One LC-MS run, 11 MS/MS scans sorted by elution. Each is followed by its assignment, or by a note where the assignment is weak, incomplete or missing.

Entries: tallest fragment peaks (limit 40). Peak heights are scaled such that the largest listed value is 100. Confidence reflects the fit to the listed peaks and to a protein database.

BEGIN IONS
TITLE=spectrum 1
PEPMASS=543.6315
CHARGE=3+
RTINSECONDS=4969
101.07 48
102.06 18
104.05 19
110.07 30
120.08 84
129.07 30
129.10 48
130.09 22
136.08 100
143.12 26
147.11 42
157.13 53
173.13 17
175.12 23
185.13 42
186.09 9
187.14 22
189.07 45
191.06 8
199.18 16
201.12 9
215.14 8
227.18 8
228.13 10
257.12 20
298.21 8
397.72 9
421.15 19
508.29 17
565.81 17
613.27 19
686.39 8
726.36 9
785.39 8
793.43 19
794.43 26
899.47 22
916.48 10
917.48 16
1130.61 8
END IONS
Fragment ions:
147.11  y1 +K
916.48  y7
1130.61  y9 +TI
565.81  y9++
686.39  y12++ +AGL
129.07  b2 +AG
257.12  b3 +Q
129.10  y1-H2O
130.09  y1-NH3
899.47  y7-NH3
101.07  a2
102.06  E immonium
110.07  H immonium
136.08  Y immonium
917.48  y7 13C
Best match: AGQAGLTINLHYLEK picked at isotope +1
Probability: 85%
Not ruled out: something unlisted, probability 15%
Explained intensity: 45%
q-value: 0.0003

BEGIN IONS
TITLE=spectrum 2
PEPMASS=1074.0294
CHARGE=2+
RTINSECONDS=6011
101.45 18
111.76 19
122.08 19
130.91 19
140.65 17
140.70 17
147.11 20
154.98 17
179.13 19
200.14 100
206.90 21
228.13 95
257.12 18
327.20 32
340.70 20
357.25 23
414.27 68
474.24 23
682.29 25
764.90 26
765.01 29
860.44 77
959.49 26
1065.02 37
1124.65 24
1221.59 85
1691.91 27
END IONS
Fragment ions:
147.11  y1 +K
357.25  y3 +PI
414.27  y4 +G
860.44  y8
959.49  y9 +V
1221.59  y11 +FD
228.13  b2 +QV
327.20  b3 +V
200.14  a2
1065.02  prec-H2O++
Best match: QVVEQDNLFDVSTEEGPIK
Probability: 90%
Explained intensity: 61%
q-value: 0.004

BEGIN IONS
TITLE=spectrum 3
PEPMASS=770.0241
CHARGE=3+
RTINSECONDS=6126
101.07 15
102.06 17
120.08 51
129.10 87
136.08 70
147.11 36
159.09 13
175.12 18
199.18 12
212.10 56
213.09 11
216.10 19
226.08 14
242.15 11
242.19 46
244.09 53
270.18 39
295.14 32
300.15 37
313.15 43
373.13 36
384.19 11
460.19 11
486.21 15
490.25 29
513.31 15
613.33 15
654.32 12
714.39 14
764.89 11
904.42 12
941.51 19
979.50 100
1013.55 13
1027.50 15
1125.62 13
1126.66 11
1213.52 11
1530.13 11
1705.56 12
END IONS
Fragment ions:
147.11  y1 +K
654.32  y5
979.50  y8 +PDI
490.25  y8++
244.09  b2 +NE
373.13  b3 +E
129.10  y1-H2O
226.08  b2-H2O
216.10  a2
295.14  internal-PNT-H2O
300.15  internal-LEG
313.15  internal-PNT
460.19  internal-LEGC(cam)
102.06  E immonium
136.08  Y immonium
Best match: NEELEGC(cam)IPNTAPDIC(cam)IAYK picked at isotope +1
Probability: 85%
Not ruled out: something unlisted, probability 15%
Explained intensity: 56%
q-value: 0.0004

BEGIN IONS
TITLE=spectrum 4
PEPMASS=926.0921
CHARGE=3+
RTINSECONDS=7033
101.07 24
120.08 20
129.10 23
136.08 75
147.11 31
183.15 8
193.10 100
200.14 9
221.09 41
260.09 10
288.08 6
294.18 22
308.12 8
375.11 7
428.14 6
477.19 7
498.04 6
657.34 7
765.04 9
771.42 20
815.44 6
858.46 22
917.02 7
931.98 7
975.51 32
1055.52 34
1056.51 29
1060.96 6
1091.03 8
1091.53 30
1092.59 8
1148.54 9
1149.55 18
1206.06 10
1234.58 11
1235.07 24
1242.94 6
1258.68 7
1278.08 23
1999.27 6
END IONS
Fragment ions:
147.11  y1 +K
294.18  y2 +F
771.42  y13++
858.46  y15++ +SS
931.98  y16++ +F
975.51  y17++ +S
1055.52  y18++ +C(cam)
1091.03  y19++ +A
1148.54  y20++ +D
1206.06  y21++ +D
1234.58  y22++ +G
1278.08  y23++ +S
221.09  b2 +GY
308.12  b3 +S
129.10  y1-H2O
193.10  a2
260.09  internal-SGD
288.08  internal-GDD
375.11  internal-SGDD
120.08  F immonium
136.08  Y immonium
1091.53  y19++ 13C
Best match: GYSGDDAC(cam)SFSSFRPATLTVTNFFK picked at isotope +1
Probability: 99%
Explained intensity: 74%
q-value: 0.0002

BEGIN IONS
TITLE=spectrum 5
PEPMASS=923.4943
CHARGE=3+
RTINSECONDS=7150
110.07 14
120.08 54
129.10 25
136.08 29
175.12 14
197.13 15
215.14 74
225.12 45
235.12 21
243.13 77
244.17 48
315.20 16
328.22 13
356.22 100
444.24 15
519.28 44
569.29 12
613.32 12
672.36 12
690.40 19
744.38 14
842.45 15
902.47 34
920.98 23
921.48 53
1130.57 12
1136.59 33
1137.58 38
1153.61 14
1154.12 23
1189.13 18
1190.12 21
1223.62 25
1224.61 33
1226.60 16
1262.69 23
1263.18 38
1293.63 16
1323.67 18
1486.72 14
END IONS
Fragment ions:
244.17  y2 +PK
315.20  y3 +A
444.24  y4 +E
672.36  y6 +LD
1130.57  y10
1293.63  y11 +Y
1153.61  y20++
1189.13  y21++ +A
1262.69  y22++ +F
243.13  b2 +EI
129.10  y1-H2O
225.12  b2-H2O
215.14  a2
519.28  internal-LLYE
120.08  F immonium
136.08  Y immonium
Best match: EIFATFTRPLALLYENSKLDEAPK picked at isotope +2
Probability: 90%
Explained intensity: 46%
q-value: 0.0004

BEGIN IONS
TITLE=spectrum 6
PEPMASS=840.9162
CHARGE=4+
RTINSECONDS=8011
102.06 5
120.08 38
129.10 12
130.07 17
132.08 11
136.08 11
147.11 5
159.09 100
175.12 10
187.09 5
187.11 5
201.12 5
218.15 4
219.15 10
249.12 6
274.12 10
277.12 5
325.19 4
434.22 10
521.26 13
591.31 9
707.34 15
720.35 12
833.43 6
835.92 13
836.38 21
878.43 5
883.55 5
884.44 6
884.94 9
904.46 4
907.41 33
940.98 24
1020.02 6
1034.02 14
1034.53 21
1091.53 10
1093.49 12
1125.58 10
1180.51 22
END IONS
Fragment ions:
147.11  y1 +K
218.15  y2 +A
434.22  y4 +ES
521.26  y5 +S
707.34  y6 +W
836.38  y7 +E
907.41  y8 +A
1093.49  y9 +W
1180.51  y10 +S
277.12  b2 +FE
835.92  b14++
884.44  b15++ +P
940.98  b16++ +L
1034.02  b17++ +W
129.10  y1-H2O
201.12  y2-NH3
1125.58  b19-NH3++
249.12  a2
274.12  internal-C(cam)L
325.19  internal-PQV
102.06  E immonium
120.08  F immonium
159.09  W immonium
884.94  b15++ 13C
1034.53  b17++ 13C
Best match: FEEAFAHLKPQVC(cam)LPLWISWAEWSESAK picked at isotope +1
Probability: 99%
Explained intensity: 77%
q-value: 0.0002

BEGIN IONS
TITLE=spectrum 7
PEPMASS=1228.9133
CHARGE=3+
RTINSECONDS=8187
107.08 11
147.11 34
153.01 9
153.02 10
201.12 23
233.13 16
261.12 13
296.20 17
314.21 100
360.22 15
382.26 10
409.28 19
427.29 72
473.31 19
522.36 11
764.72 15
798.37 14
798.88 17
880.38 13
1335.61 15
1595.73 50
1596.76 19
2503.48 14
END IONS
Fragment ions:
147.11  y1 +K
360.22  y3 +NV
473.31  y4 +L
798.37  y14++
201.12  b2 +SL
314.21  b3 +L
427.29  b4 +L
296.20  b3-H2O
409.28  b4-H2O
522.36  b5-H2O
233.13  internal-PY-CO
261.12  internal-PY
798.88  y14++ 13C
Best match: SLLLLPGLENVEMMDESSEPYSESTENSQLNVK picked at isotope +2
Probability: 45%
Not ruled out: SLLLLPGLEN(deam)VEMMDESSEPYSESTENSQLNVK picked at isotope +1, probability 10%; something unlisted, probability 45%
A deamidated peptide is hard to tell from a heavier isotope of the unmodified one.

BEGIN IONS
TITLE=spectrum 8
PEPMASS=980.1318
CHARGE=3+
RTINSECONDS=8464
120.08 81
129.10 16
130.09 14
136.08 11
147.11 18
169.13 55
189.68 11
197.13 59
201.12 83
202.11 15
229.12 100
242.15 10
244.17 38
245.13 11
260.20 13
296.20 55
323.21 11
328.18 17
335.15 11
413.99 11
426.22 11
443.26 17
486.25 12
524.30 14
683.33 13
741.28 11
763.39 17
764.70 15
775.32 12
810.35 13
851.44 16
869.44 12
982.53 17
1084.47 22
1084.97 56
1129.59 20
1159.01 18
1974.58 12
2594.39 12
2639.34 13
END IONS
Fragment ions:
147.11  y1 +K
260.20  y2 +L
763.39  y6
1084.47  y18++
229.12  b2 +DL
328.18  b3 +V
524.30  b5 +PV
129.10  y1-H2O
130.09  y1-NH3
201.12  a2
296.20  internal-VPV
443.26  internal-PVVF
120.08  F immonium
1084.97  y18++ 13C
Best match: DLVPVVFPGPVSQEDC(cam)C(cam)QFTC(cam)ELLK picked at isotope +1
Probability: 90%
Explained intensity: 54%
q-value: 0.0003

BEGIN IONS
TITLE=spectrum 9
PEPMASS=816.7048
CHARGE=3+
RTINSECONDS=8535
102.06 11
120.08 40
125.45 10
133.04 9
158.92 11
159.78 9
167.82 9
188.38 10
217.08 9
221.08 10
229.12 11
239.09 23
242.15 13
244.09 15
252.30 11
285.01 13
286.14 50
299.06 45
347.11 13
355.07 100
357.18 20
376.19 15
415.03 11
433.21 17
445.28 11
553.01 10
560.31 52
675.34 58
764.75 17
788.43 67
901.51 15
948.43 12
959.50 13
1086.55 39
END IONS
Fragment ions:
376.19  y3 +NSR
560.31  y5 +AL
675.34  y6 +D
788.43  y7 +I
901.51  y8 +L
347.11  b2 +WC(cam)
357.18  internal-QLD
120.08  F immonium
133.04  C(cam) immonium
Best match: WC(cam)FYSSC(cam)AQLDQLIDALNSR picked at isotope +1
Probability: 70%
Not ruled out: WC(cam)FYSSC(cam)AQ(deam)LDQLIDALNSR, probability 15%; WC(cam)FYSSC(cam)AQLDQ(deam)LIDALNSR, probability 5%
A deamidated peptide is hard to tell from a heavier isotope of the unmodified one.

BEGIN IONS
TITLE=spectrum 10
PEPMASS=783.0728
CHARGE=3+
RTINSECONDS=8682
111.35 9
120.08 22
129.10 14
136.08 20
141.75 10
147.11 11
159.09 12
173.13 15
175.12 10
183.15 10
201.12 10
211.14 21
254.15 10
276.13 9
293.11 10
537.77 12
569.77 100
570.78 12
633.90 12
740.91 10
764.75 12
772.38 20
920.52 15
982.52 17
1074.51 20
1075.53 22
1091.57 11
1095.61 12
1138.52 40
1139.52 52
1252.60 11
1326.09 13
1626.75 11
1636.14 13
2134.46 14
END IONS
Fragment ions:
147.11  y1 +K
1138.52  y9
569.77  y9++
772.38  b8
982.52  b10 +PL
1095.61  b11 +L
129.10  y1-H2O
537.77  y9-CH4SO++
254.15  internal-PGV
120.08  F immonium
159.09  W immonium
1139.52  y9 13C
Best match: AALDSSNLPLLLPGVEM(ox)EFWK picked at isotope +1
Probability: 90%
Explained intensity: 52%
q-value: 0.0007

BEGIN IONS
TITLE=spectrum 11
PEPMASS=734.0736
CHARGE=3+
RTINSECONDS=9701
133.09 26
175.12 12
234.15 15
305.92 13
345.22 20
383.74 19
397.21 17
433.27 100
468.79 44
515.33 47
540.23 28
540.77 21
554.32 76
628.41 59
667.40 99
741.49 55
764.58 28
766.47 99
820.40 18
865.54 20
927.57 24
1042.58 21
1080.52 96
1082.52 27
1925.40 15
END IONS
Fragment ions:
234.15  y2 +SK
820.40  y8
1080.52  y10 +PY
540.77  y10++
554.32  b5
667.40  b6 +L
766.47  b7 +V
865.54  b8 +V
Best match: (+26)-LSVLDLVVALAPYSDEAAISK
Probability: 25%
Not ruled out: something unlisted, probability 75%

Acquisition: The biological material was derived from Mus musculus. Conditions of this sample: strain: E14 embryonic stem cells; material: nuclear extract; genotype: endogenous N-terminal FLAG-HA-tagged Kat6b; treatment: FLAG affinity purification, bait KAT6B; extract: anti-FLAG pull-down eluate, in-gel trypsin digest. Cleavage enzyme: trypsin. The mass spectrometer used was Orbitrap Fusion Lumos, with HCD as the fragmentation method.